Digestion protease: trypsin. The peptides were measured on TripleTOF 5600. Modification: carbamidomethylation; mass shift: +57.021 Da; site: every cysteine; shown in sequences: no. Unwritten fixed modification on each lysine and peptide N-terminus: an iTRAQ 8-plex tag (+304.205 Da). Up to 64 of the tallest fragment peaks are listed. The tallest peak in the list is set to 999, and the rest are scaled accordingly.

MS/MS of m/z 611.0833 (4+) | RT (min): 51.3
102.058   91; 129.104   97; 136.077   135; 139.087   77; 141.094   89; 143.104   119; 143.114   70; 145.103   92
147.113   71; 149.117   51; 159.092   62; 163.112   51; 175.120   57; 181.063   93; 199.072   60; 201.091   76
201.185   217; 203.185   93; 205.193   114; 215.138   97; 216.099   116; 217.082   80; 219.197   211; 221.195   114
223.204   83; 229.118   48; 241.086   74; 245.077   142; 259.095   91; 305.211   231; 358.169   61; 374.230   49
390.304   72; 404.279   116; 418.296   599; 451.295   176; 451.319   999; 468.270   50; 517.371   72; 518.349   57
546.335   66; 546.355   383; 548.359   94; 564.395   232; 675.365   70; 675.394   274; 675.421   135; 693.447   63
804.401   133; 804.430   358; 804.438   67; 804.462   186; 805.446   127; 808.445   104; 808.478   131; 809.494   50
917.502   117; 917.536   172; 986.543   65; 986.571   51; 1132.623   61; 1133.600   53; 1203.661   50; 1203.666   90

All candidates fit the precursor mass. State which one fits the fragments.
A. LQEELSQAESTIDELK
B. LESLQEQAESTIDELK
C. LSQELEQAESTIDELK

Candidate A. Compare the matched b and y ions: 11 for A, 7 for B and 7 for C.

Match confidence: 99%
Peaks accounted for: 305.211 [intact tag], 390.304 [a1], 418.296 [b1], 451.319 [y1], 546.355 [b2], 564.395 [y2], 675.394 [b3], 675.421 [y3-H2O], 693.447 [y3], 804.438 [b4], 808.478 [y4], 917.536 [b5], 986.543 [b6-H2O], 1132.623 [b7], 1203.661 [b8]